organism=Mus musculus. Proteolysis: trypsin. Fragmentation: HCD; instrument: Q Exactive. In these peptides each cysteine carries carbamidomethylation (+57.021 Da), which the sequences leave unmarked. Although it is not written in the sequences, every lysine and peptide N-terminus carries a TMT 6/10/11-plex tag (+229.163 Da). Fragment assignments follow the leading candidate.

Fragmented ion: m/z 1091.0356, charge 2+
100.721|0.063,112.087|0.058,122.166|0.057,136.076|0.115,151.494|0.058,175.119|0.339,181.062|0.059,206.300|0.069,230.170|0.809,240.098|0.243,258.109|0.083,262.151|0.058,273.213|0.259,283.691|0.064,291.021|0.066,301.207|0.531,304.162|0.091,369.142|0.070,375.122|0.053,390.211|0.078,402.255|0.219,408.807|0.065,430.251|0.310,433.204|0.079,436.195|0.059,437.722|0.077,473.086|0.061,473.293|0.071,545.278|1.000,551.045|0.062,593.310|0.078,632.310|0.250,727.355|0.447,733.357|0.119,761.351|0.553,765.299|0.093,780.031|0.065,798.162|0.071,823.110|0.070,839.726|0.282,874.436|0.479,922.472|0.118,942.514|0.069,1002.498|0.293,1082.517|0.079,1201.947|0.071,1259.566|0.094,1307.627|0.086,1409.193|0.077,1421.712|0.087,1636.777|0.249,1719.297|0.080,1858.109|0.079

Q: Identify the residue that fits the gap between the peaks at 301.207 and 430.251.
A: For a gap of 129.044, the match is glutamate (E), with residue mass 129.043.

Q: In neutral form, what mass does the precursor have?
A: Taking the proton mass 1.00728 off the m/z and then multiplying by 2 gives 2180.057 Da.

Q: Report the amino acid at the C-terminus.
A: R, that is, arginine.

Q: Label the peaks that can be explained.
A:
175.119 → y1
262.151 → y2
390.211 → y3
922.472 → y7
1307.627 → y10
1636.777 → y13
301.207 → b1
430.251 → b2
545.278 → b3
632.310 → b4
761.351 → b5
874.436 → b6
1002.498 → b7
273.213 → a1
402.255 → a2
733.357 → a5
1082.517 → prec-NH3²⁺
240.098 → internal QE-H2O
258.109 → internal QE
112.087 → imm. R-NH3
136.076 → imm. Y
230.170 → whole tag

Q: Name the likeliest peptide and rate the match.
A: AEDSEIQQEQIYQQSR
Probability: 0.99
Runners-up: none found

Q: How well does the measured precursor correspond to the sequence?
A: The calculated m/z is 1091.0347, so the error is +0.8 ppm.

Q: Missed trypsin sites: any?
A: None were missed.

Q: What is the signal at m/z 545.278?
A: At m/z 545.278 the ion is b3, which denotes the first 3 residues (AED), charge 1+.

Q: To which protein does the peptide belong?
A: UPF0449 protein C19orf25 homolog (Q9D7E4), residues 52 to 67.